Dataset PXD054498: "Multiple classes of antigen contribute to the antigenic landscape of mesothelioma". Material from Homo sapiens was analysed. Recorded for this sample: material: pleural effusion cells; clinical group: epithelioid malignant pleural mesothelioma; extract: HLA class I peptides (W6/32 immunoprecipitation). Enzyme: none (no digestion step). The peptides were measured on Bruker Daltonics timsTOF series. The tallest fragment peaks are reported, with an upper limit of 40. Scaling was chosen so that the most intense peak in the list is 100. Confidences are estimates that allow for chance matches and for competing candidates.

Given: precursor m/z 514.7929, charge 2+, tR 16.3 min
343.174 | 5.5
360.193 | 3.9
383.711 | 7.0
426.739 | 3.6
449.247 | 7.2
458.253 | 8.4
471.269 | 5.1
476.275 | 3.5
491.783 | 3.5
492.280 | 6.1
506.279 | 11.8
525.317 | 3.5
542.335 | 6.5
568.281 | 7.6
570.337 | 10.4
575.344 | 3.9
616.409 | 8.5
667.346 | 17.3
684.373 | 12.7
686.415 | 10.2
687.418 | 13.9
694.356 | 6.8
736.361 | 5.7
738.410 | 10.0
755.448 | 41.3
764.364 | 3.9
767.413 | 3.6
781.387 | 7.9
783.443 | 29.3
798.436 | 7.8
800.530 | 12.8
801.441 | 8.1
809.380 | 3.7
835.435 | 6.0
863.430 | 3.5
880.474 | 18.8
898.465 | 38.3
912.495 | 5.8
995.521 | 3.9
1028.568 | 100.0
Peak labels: y6 = 686.415; b3 = 343.174; b4 = 471.269; b5 = 570.337; b6 = 684.373; b7 = 783.443; b8++ = 449.247; b6-NH3 = 667.346; b7-NH3++ = 383.711; b8-NH3 = 880.474; a5 = 542.335; a7 = 755.448; parent-NH3++ = 506.279; parent = 1028.568
What it could be:
#1 DRAKVNVNL | confident
Mods: none | Formula: C43H77N15O14 | Calculated monoisotopic mass: 1027.5774 Da | Error: -6.0 ppm | Backbone bonds with an ion: 6 of 8 | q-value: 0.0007 | Organism: Homo sapiens | Residues the ladder does not order: D1-A3